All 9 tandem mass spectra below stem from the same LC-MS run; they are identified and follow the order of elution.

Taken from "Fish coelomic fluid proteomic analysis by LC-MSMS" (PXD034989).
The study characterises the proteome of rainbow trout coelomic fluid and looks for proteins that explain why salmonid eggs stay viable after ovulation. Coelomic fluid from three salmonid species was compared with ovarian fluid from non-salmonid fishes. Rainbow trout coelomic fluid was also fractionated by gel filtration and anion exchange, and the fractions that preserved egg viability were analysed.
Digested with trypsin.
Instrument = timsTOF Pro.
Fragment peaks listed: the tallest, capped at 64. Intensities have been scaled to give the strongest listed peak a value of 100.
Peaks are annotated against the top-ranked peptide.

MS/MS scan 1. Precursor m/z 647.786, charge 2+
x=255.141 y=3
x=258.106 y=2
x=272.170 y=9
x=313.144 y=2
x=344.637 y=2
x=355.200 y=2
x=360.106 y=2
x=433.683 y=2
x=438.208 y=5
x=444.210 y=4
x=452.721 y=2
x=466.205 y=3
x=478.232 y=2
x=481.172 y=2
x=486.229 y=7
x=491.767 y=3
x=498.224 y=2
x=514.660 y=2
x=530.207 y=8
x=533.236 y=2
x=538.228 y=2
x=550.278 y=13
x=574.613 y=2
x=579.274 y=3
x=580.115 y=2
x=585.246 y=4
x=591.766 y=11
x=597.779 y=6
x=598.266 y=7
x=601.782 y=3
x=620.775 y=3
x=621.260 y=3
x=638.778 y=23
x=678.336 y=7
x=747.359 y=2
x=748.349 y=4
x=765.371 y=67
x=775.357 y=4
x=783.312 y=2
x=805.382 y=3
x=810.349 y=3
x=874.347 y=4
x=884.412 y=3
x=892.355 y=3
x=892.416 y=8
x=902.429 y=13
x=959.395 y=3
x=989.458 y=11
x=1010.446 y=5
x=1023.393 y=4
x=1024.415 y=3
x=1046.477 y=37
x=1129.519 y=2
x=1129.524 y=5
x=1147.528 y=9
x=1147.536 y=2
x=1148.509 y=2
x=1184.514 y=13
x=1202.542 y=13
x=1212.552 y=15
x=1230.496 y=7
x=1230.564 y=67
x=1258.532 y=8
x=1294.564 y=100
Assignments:
y2-NH3 255.141
y2 272.170
b5-CH4SO 466.205
y8-H2O^2+ 486.229
b5 530.207
y4 550.278
p-H2O^2+ 638.778
y5 678.336
y6-H2O 747.359
y6-NH3 748.349
y6 765.371
b8-H2O 874.347
y7-H2O 884.412
b8 892.355
y7 902.429
b9-CH4SO 959.395
y8 989.458
b9 1023.393
y9 1046.477
y10-H2O 1129.519
y10 1147.528
p 1294.564
Proposed sequence: M[Oxidation]TGSHSQFMPR
ID confidence: very strong

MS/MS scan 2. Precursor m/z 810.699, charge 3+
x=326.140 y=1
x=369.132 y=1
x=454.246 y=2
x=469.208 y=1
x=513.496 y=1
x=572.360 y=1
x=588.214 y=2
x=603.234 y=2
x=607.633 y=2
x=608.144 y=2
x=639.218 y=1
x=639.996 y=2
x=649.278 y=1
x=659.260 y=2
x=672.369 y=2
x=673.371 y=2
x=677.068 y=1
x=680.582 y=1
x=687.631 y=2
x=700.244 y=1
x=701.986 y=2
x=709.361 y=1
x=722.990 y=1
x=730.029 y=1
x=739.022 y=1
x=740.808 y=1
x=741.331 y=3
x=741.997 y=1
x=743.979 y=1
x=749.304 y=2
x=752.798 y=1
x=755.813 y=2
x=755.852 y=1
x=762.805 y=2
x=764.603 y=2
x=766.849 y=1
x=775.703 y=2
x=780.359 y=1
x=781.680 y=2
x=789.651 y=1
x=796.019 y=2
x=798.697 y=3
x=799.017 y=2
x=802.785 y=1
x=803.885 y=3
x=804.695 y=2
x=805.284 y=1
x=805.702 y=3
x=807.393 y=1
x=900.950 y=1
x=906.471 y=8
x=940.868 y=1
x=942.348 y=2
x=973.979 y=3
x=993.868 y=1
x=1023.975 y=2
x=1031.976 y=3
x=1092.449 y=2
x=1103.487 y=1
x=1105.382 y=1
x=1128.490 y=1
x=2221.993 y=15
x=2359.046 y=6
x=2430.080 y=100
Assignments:
b3 369.132
y6 672.369
b6-H2O 700.244
y12^2+ 709.361
y19^3+ 741.331
b13^2+ 762.805
p-H2O^3+ 804.695
y8 906.471
y17^2+ 973.979
b20^2+ 1128.490
y19 2221.993
y20 2359.046
p 2430.080
Proposed sequence: AHC[Carbamidomethyl]DFSTGHTC[Carbamidomethyl]IHPHPESIAR
ID confidence: strong

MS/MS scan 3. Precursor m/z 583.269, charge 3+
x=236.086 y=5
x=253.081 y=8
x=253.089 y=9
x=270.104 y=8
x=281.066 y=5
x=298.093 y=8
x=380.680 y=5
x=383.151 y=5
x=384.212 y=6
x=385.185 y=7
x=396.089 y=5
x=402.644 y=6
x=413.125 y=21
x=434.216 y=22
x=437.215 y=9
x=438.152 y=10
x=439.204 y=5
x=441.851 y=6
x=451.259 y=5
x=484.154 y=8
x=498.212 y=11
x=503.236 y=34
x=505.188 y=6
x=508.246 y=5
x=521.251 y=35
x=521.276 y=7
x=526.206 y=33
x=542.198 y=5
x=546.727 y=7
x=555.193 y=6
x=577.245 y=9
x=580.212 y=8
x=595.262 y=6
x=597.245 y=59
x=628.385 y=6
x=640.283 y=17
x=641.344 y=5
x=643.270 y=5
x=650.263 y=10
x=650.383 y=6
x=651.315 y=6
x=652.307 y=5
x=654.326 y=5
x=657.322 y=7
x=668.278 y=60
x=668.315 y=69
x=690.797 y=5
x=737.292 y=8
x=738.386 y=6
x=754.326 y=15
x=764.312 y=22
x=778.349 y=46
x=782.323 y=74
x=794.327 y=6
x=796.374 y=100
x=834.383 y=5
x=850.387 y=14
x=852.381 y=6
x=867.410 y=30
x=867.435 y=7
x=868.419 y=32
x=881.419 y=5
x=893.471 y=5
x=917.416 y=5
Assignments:
a2 270.104
b2 298.093
b7-NH3^2+ 383.151
b3 413.125
y3 434.216
HDLA internal 437.215
a4 498.212
y4-H2O 503.236
y4 521.251
b4 526.206
b5 597.245
a6 640.283
b6-H2O 650.263
b6 668.278
y5 668.315
a7 754.326
b7-H2O 764.312
b14-H2O^2+ 778.349
b7 782.323
y6 796.374
y7-NH3 850.387
y7 867.410
y7 isotope 868.419
Proposed sequence: C[Carbamidomethyl]HDLAANVAQFSC[Carbamidomethyl]VR
ID confidence: very strong

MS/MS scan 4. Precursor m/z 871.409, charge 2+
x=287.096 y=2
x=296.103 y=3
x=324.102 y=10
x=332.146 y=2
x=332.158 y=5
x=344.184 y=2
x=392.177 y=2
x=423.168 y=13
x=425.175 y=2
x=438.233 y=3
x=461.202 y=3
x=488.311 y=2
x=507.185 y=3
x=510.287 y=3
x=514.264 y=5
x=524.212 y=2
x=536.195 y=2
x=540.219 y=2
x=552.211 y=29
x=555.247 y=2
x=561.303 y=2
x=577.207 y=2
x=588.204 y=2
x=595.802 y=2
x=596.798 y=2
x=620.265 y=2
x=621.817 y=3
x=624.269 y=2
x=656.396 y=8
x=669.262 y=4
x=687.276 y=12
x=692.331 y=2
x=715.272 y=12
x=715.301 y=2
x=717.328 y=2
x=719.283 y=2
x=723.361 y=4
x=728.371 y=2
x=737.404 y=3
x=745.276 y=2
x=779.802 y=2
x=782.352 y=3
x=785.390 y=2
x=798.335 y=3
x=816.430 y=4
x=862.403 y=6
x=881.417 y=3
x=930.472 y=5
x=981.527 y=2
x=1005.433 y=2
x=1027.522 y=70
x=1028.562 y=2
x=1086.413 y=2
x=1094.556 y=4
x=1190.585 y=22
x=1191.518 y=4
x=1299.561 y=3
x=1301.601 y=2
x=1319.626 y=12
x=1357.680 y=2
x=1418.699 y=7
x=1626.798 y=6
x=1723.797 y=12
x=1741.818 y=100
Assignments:
b3 287.096
y3 438.233
y11^2+ 728.371
y5 737.404
b7-NH3 745.276
y12^2+ 785.390
p-H2O^2+ 862.403
b9 1005.433
y8 1094.556
b10 1191.518
y13 1626.798
p 1741.818
Proposed sequence: DGNVDFNKDWIQYK
ID confidence: strong

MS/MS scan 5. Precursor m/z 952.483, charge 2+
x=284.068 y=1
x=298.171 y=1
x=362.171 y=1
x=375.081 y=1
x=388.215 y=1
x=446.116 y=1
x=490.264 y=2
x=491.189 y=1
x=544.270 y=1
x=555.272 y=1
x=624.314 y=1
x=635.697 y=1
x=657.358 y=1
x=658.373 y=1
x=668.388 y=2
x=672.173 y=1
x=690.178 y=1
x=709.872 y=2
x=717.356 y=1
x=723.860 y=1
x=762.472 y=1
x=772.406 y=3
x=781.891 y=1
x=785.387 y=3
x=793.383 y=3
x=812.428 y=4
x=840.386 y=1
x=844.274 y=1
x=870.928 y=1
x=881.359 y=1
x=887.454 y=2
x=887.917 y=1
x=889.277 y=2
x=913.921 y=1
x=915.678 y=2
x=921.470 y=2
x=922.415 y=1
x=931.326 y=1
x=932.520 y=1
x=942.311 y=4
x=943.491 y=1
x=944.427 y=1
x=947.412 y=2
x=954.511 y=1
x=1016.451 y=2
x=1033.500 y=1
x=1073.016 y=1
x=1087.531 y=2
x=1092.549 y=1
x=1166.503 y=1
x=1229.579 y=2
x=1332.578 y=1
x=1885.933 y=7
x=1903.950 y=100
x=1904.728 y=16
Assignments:
b3 362.171
y4 388.215
b5-H2O 544.270
b6-H2O 657.358
y9 793.383
b7 812.428
y10 922.415
p-H2O^2+ 943.491
y12 1092.549
y13 1229.579
p 1903.950
Proposed sequence: YPTVTIHGIEGGFSGPGSK
ID confidence: strong

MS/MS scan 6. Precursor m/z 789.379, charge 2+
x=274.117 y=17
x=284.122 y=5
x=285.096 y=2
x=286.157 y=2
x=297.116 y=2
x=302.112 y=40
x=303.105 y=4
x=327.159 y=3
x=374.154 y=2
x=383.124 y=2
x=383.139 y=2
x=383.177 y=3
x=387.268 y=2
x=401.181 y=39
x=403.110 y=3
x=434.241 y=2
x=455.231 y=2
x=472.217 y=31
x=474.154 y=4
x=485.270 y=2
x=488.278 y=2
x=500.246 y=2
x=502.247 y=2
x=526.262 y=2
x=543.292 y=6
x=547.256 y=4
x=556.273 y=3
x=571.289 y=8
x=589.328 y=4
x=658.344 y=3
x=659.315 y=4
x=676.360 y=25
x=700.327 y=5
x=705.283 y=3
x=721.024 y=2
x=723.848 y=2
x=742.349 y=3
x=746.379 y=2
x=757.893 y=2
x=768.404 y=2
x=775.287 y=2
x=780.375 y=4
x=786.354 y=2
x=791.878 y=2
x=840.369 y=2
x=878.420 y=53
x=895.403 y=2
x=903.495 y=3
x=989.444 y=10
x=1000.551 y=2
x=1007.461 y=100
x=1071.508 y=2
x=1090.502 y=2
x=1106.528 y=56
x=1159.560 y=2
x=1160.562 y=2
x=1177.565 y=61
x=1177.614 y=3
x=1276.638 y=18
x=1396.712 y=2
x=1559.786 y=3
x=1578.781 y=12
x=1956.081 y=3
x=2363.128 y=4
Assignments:
a2 274.117
b2 302.112
y3 387.268
b3 401.181
b4 472.217
y4-NH3 485.270
a5 543.292
b5 571.289
y5 589.328
y6-H2O 658.344
y6 676.360
b6 700.327
p-H2O^2+ 780.375
y8 878.420
y9-H2O 989.444
y9 1007.461
y10 1106.528
y11-H2O 1159.560
y11-H2O isotope 1160.562
y11 1177.565
y12 1276.638
Proposed sequence: DWVAVESDSSDVLR
ID confidence: very strong

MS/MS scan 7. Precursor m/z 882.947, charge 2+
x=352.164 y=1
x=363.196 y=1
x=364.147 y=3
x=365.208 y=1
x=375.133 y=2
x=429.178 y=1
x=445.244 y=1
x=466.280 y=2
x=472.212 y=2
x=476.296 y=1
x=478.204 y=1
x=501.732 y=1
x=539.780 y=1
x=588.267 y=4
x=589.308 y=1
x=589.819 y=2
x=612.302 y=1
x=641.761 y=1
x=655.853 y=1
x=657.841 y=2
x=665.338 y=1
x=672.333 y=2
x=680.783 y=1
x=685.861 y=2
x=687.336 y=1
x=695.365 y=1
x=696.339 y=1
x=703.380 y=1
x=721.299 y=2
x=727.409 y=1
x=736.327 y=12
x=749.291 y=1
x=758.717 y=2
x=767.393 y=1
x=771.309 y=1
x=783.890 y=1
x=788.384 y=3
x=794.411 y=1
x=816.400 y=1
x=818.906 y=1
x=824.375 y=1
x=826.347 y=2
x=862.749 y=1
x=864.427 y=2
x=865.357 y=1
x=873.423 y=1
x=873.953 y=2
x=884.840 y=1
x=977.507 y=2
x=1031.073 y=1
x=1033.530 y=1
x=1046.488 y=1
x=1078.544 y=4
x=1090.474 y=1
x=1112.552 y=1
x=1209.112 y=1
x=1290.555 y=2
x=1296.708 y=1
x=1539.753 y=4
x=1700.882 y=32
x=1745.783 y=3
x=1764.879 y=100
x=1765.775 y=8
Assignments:
y3 363.196
y9^2+ 539.780
b5 588.267
y10^2+ 589.308
y6-CH4SO 672.333
b6 687.336
y6 736.327
b7 788.384
y14-NH3^2+ 818.906
y7 864.427
p-H2O^2+ 873.953
y8 977.507
y9 1078.544
p 1764.879
Proposed sequence: [Gln->pyro-Glu]-QLTFDVTLKPM[Oxidation]ETSR
ID confidence: strong

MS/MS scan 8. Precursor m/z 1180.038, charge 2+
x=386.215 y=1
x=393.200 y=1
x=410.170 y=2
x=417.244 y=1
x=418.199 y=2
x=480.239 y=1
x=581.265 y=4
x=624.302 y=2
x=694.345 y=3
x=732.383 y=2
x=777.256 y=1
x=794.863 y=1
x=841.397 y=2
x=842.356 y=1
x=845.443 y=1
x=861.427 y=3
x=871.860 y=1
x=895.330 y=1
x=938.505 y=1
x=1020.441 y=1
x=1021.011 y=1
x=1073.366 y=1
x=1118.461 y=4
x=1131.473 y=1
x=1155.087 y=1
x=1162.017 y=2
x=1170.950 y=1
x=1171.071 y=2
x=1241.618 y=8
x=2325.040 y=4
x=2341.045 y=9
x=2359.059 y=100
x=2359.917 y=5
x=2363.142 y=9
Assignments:
b3 410.170
y4 417.244
b5 624.302
y7 732.383
y8 861.427
b9 1118.461
y11 1241.618
p 2359.059
Proposed sequence: M[Oxidation]YVTLC[Carbamidomethyl]GYNPPWEDLSAAQK
ID confidence: strong

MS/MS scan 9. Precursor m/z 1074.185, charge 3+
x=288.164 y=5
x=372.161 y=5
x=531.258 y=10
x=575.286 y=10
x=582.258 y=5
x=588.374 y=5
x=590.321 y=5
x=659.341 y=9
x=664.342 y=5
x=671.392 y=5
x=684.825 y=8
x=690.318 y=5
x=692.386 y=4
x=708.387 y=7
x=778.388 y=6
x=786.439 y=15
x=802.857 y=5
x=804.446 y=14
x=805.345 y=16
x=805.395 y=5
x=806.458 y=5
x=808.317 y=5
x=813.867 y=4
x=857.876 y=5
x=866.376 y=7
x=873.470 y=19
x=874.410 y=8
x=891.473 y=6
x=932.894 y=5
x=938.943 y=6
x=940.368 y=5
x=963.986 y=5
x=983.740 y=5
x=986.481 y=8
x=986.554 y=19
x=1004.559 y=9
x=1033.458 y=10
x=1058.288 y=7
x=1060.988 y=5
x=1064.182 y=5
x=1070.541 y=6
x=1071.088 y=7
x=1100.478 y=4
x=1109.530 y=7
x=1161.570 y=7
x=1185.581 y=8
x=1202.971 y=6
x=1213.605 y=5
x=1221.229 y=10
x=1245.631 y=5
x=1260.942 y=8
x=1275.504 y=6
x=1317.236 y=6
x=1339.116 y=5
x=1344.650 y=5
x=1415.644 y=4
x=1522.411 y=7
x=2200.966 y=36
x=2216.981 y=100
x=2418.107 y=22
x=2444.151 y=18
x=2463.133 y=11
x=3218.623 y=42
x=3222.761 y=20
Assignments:
y4 575.286
y5 690.318
b7-H2O 786.439
b7 804.446
y6 805.345
y14-NH3^2+ 857.876
y14^2+ 866.376
b8-H2O 873.470
b8 891.473
b9-H2O 986.554
b9 1004.559
y8 1033.458
y19-NH3^2+ 1100.478
y23^2+ 1339.116
y19 2216.981
Proposed sequence: LTLSEFISLPMGTVENQQAQDIDDDWVR
ID confidence: strong